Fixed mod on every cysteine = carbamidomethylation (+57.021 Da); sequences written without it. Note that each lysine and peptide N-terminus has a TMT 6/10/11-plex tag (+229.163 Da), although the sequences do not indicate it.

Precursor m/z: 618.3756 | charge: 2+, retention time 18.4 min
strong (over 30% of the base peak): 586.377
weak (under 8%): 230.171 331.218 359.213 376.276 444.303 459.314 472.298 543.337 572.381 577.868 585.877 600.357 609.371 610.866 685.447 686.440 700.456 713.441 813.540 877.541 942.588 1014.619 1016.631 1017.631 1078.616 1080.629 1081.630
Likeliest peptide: EIALGM[Oxidation]K
ID confidence: high, 90%
Mods: oxidation on M6 | Molecular formula: C49[13C]8H100N10[15N]2O15S | Calculated mass: 1234.7361 Da | Mass error: +0.5 ppm | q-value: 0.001 | Protein match: Protein kinase domain-containing protein (CHLRE_13g566450v5, A0A2K3CZC6) | Observed mass: 1234.737 Da | Order taken from the database: L4-G5
Fragment assignments: 376.276 -> y1; 877.541 -> y6; 359.213 -> b1; 472.298 -> b2; 543.337 -> b3; 713.441 -> b5; 459.314 -> y2-CH4SO; 700.456 -> y5-CH4SO; 813.540 -> y6-CH4SO; 331.218 -> a1; 444.303 -> a2; 685.447 -> a5; 586.377 -> p-CH4SO²⁺; 609.371 -> p-H2O²⁺; 230.171 -> intact tag

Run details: Sample from Chlamydomonas reinhardtii. Conditions of this sample: material: extracellular vesicles from culture medium. Enzyme: trypsin. Acquisition: HCD on Orbitrap Fusion.